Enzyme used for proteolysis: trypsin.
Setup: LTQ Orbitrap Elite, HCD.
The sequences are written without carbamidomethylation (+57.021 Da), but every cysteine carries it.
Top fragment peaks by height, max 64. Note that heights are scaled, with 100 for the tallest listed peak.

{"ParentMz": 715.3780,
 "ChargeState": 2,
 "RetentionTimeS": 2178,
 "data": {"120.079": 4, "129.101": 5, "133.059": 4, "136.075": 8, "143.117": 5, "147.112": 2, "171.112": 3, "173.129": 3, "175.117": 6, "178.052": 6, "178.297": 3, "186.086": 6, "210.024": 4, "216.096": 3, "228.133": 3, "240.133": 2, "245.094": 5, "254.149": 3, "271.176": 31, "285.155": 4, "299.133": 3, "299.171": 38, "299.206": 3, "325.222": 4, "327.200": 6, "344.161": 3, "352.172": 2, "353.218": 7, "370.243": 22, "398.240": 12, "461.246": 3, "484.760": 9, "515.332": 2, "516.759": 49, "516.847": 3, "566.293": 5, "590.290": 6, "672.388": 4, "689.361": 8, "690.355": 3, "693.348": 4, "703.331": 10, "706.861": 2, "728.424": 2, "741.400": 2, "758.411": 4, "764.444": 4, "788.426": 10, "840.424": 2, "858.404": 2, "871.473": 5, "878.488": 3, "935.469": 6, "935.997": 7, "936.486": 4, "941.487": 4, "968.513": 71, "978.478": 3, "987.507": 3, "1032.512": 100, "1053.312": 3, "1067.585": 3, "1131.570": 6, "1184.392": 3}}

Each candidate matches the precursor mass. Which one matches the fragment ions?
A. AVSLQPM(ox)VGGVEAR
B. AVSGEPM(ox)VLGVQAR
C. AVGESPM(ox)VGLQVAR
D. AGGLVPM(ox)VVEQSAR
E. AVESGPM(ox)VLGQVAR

The answer is D, AGGLVPM(ox)VVEQSAR.

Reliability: almost certain, 99%
Matched peaks:
ion	m/z
y9	1032.512
y9-CH4SO	968.513
y9 2+	516.759
b4	299.171
a4	271.176
a5	370.243
b5	398.240
y7	788.426
y9-CH4SO 2+	484.760
y6	689.361
b3	186.086
internal GGLV	327.200
y10	1131.570
y5	590.290
y1	175.117
y8	935.469
internal GL-CO	143.117
y10 2+	566.293
internal PM(ox)	245.094
internal GGL	228.133
internal VPM(ox)	344.161
internal GL	171.112
y10-CH4SO	1067.585
internal QS	216.096
y4	461.246
b8	741.400
precursor-NH3 2+	706.861